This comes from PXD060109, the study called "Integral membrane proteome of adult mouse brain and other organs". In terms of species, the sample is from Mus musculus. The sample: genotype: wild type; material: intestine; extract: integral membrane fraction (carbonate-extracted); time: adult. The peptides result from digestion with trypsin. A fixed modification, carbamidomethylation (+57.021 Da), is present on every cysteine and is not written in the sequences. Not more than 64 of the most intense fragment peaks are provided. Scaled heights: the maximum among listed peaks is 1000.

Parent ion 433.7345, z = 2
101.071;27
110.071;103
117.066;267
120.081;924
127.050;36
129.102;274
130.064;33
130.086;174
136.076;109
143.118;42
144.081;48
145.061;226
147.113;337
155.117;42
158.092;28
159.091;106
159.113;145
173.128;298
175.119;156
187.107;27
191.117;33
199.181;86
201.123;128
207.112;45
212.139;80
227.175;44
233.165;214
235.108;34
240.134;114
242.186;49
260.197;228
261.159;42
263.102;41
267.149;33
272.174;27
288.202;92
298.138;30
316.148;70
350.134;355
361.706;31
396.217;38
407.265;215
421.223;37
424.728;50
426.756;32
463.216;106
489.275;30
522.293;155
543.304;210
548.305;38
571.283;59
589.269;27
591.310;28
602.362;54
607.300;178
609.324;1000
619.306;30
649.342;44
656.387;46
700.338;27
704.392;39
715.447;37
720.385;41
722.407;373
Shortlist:
- GSLSDFLK [99%]
Monoisotopic mass: 865.4545 Da
Mass error: -0.1 ppm
Matched intensity: 73%
Cleavages seen: 6 of 7
Protein: Activin receptor type-2A (Acvr2a, P27038)
Organism: Mus musculus
Residues whose order the peaks leave open: G1-S2
Ion assignments:
| m/z | ion |
|---|---|
| 609.324 | y5 |
| 120.081 | Imm-F |
| 722.407 | y6 |
| 350.134 | int. SDF |
| 147.113 | y1 |
| 173.128 | int. SL-CO |
| 129.102 | y1-H2O |
| 117.066 | a2 |
| 260.197 | y2 |
| 145.061 | b2 |
| 407.265 | y3 |
| 233.165 | int. FL-CO |
| 130.086 | y1-NH3 |
| 522.293 | y4 |
| 201.123 | int. SL |
| 240.134 | b3-H2O |
| 463.216 | int. LSDF |
| 316.148 | int. LSD |
| 424.728 | precursor-H2O++ |
| 242.186 | y2-H2O |
| 261.159 | int. FL |
| 263.102 | int. DF |
| 704.392 | y6-H2O |
| 396.217 | y7-H2O++ |
| 127.050 | b2-H2O |
| 235.108 | int. DF-CO |
| 361.706 | y6++ |
| 298.138 | int. LSD-H2O |
| 591.310 | y5-H2O |